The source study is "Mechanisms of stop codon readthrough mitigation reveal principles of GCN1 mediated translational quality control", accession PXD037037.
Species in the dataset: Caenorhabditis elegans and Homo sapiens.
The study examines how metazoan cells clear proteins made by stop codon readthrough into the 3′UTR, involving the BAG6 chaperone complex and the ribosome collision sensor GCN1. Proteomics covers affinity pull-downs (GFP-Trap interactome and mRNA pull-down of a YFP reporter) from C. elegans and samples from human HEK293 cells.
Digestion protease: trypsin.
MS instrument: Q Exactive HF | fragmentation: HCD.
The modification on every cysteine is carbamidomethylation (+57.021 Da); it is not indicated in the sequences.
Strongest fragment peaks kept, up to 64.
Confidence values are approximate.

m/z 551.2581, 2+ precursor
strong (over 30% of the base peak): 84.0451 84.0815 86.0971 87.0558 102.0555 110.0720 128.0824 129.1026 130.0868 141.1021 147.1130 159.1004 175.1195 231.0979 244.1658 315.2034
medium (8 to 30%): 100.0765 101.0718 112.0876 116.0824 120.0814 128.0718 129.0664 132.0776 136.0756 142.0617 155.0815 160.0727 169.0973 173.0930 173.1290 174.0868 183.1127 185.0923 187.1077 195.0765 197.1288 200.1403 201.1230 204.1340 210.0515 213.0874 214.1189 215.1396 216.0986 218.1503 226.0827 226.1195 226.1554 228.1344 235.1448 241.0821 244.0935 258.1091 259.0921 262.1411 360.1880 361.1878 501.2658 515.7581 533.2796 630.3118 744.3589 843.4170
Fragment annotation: 147.1130 = y1 +K; 244.1658 = y2 +P; 315.2034 = y3 +A; 501.2658 = y5 +GE; 630.3118 = y6 +E; 744.3589 = y7 +N; 843.4170 = y8 +V; 259.0921 = b2 +EE; 129.1026 = y1-18; 130.0868 = y1-17; 226.1554 = y2-18; 241.0821 = b2-18; 102.0555 = a1; 231.0979 = a2; 258.1091 = internal GEA; 84.0451 = E-18 immonium; 84.0815 = K-17 immonium; 87.0558 = N immonium
Best hit: EEVNEGEAPK
Confidence in the match: confident, 99%
Other possibilities: none close
Mods: none
Intensity explained: 44%
Cleavages seen: 7 of 9
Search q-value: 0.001
Protein match: Actin-related protein 4 (swsn-6, Q9N4N4)
Protein positions: 233-242
Species: Caenorhabditis elegans
Observed mass: 1100.502 Da
Residues whose order the peaks leave open: G6-E7